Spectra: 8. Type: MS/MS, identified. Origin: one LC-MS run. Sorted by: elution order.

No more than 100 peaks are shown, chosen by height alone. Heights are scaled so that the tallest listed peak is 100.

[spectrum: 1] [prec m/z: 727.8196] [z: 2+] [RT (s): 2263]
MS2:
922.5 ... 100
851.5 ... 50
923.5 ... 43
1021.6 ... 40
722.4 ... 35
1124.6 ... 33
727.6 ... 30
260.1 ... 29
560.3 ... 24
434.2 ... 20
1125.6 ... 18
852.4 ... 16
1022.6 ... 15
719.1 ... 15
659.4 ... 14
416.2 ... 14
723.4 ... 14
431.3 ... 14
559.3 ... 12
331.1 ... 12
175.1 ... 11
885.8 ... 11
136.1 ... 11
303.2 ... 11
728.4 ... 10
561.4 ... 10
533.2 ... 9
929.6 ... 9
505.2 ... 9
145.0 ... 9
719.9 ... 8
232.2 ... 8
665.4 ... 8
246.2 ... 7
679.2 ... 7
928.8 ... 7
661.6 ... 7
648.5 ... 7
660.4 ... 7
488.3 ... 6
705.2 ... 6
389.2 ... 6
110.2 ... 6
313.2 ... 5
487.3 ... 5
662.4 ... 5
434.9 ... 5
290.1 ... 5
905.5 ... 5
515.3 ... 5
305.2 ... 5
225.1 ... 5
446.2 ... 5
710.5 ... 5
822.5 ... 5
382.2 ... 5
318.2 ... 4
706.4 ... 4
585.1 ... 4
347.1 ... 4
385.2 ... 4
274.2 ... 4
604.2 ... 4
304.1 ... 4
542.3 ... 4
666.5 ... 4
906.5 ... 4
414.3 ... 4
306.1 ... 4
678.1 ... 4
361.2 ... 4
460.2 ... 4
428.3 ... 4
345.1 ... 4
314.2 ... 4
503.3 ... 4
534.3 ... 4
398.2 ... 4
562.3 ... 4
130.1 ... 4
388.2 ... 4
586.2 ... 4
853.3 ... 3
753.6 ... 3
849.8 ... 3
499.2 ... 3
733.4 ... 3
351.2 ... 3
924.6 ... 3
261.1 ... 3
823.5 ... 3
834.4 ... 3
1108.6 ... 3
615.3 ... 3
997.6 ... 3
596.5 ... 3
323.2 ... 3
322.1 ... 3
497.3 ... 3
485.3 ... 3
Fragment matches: 175.1 -> y1 +R; 232.2 -> y2 +G; 303.2 -> y3 +A; 431.3 -> y4 +Q; 559.3 -> y5 +Q; 722.4 -> y6 +Y; 851.5 -> y7 +E; 922.5 -> y8 +A; 1021.6 -> y9 +V; 1124.6 -> y10 +C; 145.0 -> b2 +SG; 260.1 -> b3 +D; 331.1 -> b4 +A; 434.2 -> b5 +C; 533.2 -> b6 +V; 604.2 -> b7 +A; 733.4 -> b8 +E; 414.3 -> y4-NH3; 542.3 -> y5-NH3; 834.4 -> y7-NH3; 905.5 -> y8-NH3; 313.2 -> b4-H2O; 416.2 -> b5-H2O; 515.3 -> b6-H2O; 505.2 -> a6; 719.1 -> precursor-H2O^2; 136.1 -> Y immonium; 534.3 -> b6 iso1; 723.4 -> y6 iso1; 852.4 -> y7 iso1; 923.5 -> y8 iso1; 1022.6 -> y9 iso1; 1125.6 -> y10 iso1
Ranked matches: {"SGDACVAEYQQAGR": "probable"}

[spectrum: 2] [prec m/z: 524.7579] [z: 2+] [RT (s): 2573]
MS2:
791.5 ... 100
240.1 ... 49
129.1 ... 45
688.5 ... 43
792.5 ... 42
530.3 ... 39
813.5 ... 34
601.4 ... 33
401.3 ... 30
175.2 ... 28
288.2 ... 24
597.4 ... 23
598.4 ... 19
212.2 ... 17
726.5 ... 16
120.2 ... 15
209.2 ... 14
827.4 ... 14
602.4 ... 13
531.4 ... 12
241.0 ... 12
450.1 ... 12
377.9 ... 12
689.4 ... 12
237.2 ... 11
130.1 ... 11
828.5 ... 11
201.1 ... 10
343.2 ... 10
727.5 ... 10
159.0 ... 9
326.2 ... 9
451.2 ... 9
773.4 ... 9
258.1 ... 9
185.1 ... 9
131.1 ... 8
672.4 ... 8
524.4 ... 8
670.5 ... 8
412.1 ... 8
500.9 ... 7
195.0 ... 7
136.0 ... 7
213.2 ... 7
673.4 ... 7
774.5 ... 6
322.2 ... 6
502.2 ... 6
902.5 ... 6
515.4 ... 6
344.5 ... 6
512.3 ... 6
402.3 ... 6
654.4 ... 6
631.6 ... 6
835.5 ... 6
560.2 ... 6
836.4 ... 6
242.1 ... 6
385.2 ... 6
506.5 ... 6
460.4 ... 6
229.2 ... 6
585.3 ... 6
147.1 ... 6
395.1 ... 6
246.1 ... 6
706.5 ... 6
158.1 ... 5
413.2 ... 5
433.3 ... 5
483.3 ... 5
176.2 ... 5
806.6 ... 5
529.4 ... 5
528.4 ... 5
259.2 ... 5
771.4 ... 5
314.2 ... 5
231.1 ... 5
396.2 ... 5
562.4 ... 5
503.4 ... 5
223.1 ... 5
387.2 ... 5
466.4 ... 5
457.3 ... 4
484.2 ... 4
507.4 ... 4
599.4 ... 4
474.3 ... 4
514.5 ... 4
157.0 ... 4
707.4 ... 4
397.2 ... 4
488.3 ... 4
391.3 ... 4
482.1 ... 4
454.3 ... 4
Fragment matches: 175.2 -> y1 +R; 288.2 -> y2 +L; 401.3 -> y3 +L; 530.3 -> y4 +E; 601.4 -> y5 +A; 688.5 -> y6 +S; 791.5 -> y7 +C; 258.1 -> b2 +EQ; 158.1 -> y1-NH3; 512.3 -> y4-H2O; 670.5 -> y6-H2O; 773.4 -> y7-H2O; 240.1 -> b2-H2O; 343.2 -> b3-H2O; 502.2 -> b5-NH3; 402.3 -> y3 iso1; 531.4 -> y4 iso1; 602.4 -> y5 iso1; 689.4 -> y6 iso1; 792.5 -> y7 iso1
Ranked matches: {"EQCSAELLR": "probable"}

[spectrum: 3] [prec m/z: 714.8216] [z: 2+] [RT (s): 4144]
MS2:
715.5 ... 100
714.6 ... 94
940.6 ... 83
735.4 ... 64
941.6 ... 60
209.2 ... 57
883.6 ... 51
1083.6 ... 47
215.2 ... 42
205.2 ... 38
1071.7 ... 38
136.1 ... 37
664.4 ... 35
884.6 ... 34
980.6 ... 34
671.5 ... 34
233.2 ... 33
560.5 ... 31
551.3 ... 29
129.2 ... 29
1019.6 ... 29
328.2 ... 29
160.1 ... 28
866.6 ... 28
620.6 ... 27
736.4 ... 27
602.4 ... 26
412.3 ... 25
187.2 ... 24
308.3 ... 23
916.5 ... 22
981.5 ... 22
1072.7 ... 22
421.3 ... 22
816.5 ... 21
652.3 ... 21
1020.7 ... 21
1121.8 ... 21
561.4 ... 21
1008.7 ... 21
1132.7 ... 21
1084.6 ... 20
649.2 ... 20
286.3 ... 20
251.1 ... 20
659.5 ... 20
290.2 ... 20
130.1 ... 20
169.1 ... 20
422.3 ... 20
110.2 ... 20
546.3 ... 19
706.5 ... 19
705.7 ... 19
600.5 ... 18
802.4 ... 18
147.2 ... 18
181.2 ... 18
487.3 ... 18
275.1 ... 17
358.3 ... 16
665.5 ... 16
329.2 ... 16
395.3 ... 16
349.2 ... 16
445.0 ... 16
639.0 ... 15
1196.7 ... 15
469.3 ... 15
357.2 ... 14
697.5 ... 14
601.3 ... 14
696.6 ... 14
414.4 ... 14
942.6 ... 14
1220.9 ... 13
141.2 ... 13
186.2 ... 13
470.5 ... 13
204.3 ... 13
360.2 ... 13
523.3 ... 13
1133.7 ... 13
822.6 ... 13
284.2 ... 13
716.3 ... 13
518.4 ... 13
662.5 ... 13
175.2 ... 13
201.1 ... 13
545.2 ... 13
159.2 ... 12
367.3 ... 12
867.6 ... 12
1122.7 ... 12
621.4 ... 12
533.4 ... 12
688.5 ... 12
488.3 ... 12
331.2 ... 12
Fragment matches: 147.2 -> y1 +K; 275.1 -> y3 +GA; 422.3 -> y4 +M[+15.9949]; 551.3 -> y5 +E; 664.4 -> y6 +I; 735.4 -> y7 +A; 866.6 -> y8 +M; 980.6 -> y9 +N; 1083.6 -> y10 +C; 1196.7 -> y11 +L; 233.2 -> b2 +MT; 129.2 -> y1-H2O; 215.2 -> b2-H2O; 328.2 -> b3-H2O; 545.2 -> b5-H2O; 546.3 -> b5-NH3; 205.2 -> a2; 421.3 -> a4; 533.4 -> y5-H2O or y10-H2O^2; 665.5 -> y6 iso1; 736.4 -> y7 iso1; 867.6 -> y8 iso1; 981.5 -> y9 iso1; 1084.6 -> y10 iso1
Ranked matches: {"MTLCNMAIEM[+15.9949]GAK": "probable"}

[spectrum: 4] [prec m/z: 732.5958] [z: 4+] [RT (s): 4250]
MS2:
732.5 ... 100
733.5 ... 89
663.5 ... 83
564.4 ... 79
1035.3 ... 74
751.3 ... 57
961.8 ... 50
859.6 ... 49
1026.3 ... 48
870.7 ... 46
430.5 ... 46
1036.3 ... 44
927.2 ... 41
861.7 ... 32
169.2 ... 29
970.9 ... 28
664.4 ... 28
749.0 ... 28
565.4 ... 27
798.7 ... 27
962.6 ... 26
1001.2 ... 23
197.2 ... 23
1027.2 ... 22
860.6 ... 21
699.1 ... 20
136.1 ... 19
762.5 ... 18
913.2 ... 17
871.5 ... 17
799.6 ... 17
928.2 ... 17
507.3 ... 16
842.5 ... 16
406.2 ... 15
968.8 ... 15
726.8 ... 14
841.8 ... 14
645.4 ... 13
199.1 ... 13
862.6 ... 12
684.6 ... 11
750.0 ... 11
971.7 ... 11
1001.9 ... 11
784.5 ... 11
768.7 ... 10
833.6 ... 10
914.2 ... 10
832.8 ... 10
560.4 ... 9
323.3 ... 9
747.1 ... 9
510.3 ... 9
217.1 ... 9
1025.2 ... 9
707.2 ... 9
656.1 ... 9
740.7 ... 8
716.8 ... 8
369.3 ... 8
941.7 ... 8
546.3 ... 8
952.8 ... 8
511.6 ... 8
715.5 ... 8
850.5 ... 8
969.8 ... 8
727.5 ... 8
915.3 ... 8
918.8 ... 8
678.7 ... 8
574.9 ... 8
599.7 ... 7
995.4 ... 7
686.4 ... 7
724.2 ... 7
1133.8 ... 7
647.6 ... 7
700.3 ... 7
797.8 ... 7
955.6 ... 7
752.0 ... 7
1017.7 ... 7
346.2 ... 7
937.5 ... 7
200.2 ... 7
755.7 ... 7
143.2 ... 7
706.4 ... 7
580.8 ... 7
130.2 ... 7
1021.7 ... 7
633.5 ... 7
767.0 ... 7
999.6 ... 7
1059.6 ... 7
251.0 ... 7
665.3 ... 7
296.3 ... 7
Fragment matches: 406.2 -> y4; 507.3 -> y5 +T; 564.4 -> y6 +G; 663.5 -> y7 +V; 762.5 -> y8 +V; 859.6 -> y9 +P; 430.5 -> y9^2; 510.3 -> b5; 633.5 -> b11^2; 749.0 -> b13^2 +CQ; 798.7 -> b14^2 +V; 870.7 -> b16^2 +SG; 927.2 -> b17^2 +L; 970.9 -> b18^2 +S; 1035.3 -> b19^2 +E; 546.3 -> y6-H2O; 169.2 -> b2-H2O; 841.8 -> b24^3 or b15^2; 565.4 -> y6 iso1; 664.4 -> y7 iso1; 860.6 -> y9 iso1
Ranked matches: {"GEAHDQEFTIHCQVSGLSEPVVGTGSSR": "probable"}

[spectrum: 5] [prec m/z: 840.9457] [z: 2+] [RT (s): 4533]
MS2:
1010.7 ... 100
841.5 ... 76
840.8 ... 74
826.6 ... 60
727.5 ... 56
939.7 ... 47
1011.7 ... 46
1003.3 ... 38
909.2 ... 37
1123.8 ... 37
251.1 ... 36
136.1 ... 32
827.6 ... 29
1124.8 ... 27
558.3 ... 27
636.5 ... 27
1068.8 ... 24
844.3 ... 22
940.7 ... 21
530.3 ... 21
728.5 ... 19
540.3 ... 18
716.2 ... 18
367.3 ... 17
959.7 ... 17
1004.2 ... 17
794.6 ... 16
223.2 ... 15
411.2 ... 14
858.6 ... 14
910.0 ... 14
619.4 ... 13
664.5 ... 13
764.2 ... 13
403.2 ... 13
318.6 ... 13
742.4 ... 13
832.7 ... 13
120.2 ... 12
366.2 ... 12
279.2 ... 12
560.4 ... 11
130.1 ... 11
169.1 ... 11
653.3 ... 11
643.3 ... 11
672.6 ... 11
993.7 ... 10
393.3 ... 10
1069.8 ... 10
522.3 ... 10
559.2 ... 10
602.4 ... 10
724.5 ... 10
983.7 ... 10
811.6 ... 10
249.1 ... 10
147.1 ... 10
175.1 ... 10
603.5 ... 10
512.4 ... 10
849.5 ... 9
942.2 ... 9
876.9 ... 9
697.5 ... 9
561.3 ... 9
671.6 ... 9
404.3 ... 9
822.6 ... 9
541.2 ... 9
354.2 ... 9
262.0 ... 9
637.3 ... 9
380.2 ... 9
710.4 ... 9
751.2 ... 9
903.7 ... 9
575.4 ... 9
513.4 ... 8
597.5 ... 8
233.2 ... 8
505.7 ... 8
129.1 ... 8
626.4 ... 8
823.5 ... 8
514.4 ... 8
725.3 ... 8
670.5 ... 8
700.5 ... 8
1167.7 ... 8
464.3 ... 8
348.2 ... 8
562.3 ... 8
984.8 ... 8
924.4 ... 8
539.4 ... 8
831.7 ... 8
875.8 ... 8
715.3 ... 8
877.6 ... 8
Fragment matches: 147.1 -> y1 +K; 514.4 -> y5; 670.5 -> y6 +R; 727.5 -> y7 +G; 826.6 -> y8 +V; 939.7 -> y9 +I; 1010.7 -> y10 +A; 1123.8 -> y11 +I; 664.5 -> y13^2 +GF; 716.2 -> y14^2 +C; 251.1 -> b2 +SY; 354.2 -> b3 +C; 411.2 -> b4 +G; 558.3 -> b5 +F; 742.4 -> b7 +IA; 1167.7 -> b11; 233.2 -> b2-H2O; 540.3 -> b5-H2O; 653.3 -> b6-H2O; 724.5 -> b7-H2O; 223.2 -> a2; 530.3 -> a5; 643.3 -> a6; 993.7 -> y10-NH3 or b10-H2O; 120.2 -> F immonium; 136.1 -> Y immonium; 559.2 -> b5 iso1; 728.5 -> y7 iso1; 827.6 -> y8 iso1; 940.7 -> y9 iso1; 1124.8 -> y11 iso1
Ranked matches: {"SYCGFIAIVGRPNVGK": "probable"}

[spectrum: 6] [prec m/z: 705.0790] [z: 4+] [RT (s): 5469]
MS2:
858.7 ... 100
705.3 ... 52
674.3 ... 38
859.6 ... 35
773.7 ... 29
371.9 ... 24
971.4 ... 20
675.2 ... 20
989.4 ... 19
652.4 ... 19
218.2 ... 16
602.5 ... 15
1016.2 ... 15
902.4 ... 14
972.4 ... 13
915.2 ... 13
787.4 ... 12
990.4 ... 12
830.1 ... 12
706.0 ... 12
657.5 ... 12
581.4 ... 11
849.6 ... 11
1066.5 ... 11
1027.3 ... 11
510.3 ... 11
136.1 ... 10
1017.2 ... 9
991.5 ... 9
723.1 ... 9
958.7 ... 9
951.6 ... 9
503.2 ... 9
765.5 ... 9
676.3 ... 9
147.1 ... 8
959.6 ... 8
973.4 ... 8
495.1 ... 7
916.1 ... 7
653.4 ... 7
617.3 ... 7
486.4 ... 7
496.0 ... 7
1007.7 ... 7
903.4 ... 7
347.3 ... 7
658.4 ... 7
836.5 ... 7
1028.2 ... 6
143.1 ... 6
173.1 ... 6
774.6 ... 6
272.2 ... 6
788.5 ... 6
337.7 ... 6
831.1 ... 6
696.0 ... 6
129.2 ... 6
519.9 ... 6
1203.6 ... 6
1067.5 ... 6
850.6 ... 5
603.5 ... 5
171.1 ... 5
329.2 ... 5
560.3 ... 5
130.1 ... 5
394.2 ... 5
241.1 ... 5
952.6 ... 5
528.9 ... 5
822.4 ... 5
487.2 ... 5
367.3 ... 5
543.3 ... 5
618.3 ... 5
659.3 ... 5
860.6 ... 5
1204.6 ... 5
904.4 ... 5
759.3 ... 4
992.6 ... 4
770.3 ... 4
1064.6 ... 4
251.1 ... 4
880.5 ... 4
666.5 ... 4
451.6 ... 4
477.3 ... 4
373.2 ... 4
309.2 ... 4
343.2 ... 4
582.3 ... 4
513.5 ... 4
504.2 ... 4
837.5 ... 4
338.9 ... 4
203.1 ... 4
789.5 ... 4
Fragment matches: 147.1 -> y1 +K; 218.2 -> y2 +A; 347.3 -> y3 +E; 510.3 -> y4 +Y; 581.4 -> y5 +A; 652.4 -> y6 +A; 765.5 -> y7 +I; 836.5 -> y8 +A; 951.6 -> y9 +D; 1066.5 -> y10 +D; 1203.6 -> y11 +H; 602.5 -> y11^2; 773.7 -> y14^2 +TLQ; 830.1 -> y15^2 +L; 858.7 -> y16^2 +G; 915.2 -> y17^2 +I; 958.7 -> y18^2 +S; 1016.2 -> y19^2 +D; 241.1 -> b2 +HC; 503.2 -> b4 +MM; 617.3 -> b5 +N; 674.3 -> b6 +G; 787.4 -> b7 +L; 902.4 -> b8 +D; 989.4 -> b9 +S; 1027.3 -> b19^2; 129.2 -> y1-H2O; 329.2 -> y3-H2O; 849.6 -> y16-H2O^2; 971.4 -> b9-H2O; 723.1 -> y13^2 or b20^3; 136.1 -> Y immonium; 504.2 -> b4 iso1; 582.3 -> y5 iso1; 653.4 -> y6 iso1; 675.2 -> b6 iso1; 788.5 -> b7 iso1; 837.5 -> y8 iso1; 903.4 -> b8 iso1; 952.6 -> y9 iso1; 990.4 -> b9 iso1; 1067.5 -> y10 iso1; 1204.6 -> y11 iso1
Ranked matches: {"HCMMNGLDSIGLTLQHDDAIAAYEAK": "probable"}

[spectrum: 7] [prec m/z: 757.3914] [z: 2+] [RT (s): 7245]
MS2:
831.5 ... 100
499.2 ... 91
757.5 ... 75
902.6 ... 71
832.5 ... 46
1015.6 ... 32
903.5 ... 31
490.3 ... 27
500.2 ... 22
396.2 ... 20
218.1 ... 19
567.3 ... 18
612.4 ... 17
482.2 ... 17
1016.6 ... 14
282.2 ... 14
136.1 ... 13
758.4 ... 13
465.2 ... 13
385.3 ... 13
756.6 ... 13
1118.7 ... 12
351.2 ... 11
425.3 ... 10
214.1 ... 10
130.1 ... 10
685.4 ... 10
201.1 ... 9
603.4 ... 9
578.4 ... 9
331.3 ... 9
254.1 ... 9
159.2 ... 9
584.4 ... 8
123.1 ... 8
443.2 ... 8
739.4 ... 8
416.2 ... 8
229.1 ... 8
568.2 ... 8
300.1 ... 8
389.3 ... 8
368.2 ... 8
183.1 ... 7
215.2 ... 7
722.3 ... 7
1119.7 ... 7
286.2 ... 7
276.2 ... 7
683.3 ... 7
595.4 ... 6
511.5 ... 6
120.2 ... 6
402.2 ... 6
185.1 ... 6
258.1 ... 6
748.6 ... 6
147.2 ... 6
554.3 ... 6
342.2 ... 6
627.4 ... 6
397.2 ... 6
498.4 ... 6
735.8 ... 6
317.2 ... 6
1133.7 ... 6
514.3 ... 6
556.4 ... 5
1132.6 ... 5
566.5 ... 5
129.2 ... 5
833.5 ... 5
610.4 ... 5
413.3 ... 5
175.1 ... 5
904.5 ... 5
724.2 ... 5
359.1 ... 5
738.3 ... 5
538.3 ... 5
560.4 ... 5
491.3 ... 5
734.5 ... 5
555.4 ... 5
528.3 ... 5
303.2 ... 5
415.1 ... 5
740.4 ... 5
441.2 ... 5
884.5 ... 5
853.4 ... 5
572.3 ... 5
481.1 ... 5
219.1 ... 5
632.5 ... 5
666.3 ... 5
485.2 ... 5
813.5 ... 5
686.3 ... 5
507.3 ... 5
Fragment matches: 147.2 -> y1 +K; 276.2 -> y2 +E; 389.3 -> y3 +L; 490.3 -> y4 +T; 603.4 -> y5 +I; 734.5 -> y6 +M; 831.5 -> y7 +P; 902.6 -> y8 +A; 1015.6 -> y9 +L; 1118.7 -> y10 +C; 183.1 -> b2 +[-17.0265]-QA; 282.2 -> b3 +V; 396.2 -> b4 +N; 499.2 -> b5 +C; 612.4 -> b6 +L; 683.3 -> b7 +A; 129.2 -> y1-H2O; 130.1 -> y1-NH3; 813.5 -> y7-H2O; 884.5 -> y8-H2O; 482.2 -> b5-NH3; 254.1 -> a3; 368.2 -> a4; 584.4 -> a6; 397.2 -> b4 iso1; 491.3 -> y4 iso1; 500.2 -> b5 iso1; 832.5 -> y7 iso1; 903.5 -> y8 iso1; 1016.6 -> y9 iso1; 1119.7 -> y10 iso1
Ranked matches: {"[-17.0265]-QAVNCLAPMITLEK": "probable"}

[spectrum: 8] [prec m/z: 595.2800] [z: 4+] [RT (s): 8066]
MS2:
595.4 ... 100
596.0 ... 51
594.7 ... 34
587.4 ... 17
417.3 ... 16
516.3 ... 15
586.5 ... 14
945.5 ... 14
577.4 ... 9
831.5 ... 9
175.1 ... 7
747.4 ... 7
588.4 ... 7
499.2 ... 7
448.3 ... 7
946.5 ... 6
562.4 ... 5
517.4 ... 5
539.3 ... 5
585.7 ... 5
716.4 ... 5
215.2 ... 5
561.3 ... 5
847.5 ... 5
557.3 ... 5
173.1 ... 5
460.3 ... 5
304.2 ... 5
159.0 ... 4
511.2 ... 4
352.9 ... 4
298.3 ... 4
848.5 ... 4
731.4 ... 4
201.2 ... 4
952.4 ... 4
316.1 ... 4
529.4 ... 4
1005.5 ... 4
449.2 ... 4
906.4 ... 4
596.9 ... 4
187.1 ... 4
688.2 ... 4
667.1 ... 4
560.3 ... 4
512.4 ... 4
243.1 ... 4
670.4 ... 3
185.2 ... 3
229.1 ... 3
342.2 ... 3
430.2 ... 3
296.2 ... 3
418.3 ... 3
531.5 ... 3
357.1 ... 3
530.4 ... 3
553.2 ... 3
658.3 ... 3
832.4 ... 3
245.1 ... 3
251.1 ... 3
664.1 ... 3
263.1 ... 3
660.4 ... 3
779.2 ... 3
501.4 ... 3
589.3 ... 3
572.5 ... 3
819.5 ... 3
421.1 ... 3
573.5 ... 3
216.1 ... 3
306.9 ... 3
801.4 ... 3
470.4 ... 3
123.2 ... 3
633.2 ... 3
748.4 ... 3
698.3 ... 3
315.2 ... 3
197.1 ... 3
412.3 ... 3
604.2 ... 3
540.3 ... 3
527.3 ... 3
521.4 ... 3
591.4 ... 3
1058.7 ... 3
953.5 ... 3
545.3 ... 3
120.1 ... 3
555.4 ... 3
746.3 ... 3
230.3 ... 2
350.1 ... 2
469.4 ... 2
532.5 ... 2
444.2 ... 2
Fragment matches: 175.1 -> y1 +R; 304.2 -> y2 +E; 417.3 -> y3 +I; 516.3 -> y4 +V; 587.4 -> y5 +A; 716.4 -> y6 +E; 831.5 -> y7 +D; 945.5 -> y8 +N; 1058.7 -> y9 +I; 243.1 -> b2 +EL; 557.3 -> b5 +AGW; 906.4 -> b8 +MCD; 1005.5 -> b9 +V; 296.2 -> b3-H2O; 539.3 -> b5-H2O; 215.2 -> a2; 159.0 -> W immonium; 418.3 -> y3 iso1; 517.4 -> y4 iso1; 588.4 -> y5 iso1; 832.4 -> y7 iso1; 946.5 -> y8 iso1
Ranked matches: {"ELAGWMCDVLDSINDEAVIER": "probable"}

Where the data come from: Protein digestion was performed with trypsin. Tandem mass spectra were obtained on Orbitrap Fusion by means of HCD fragmentation. Fragment tolerance: 0.5 m/z.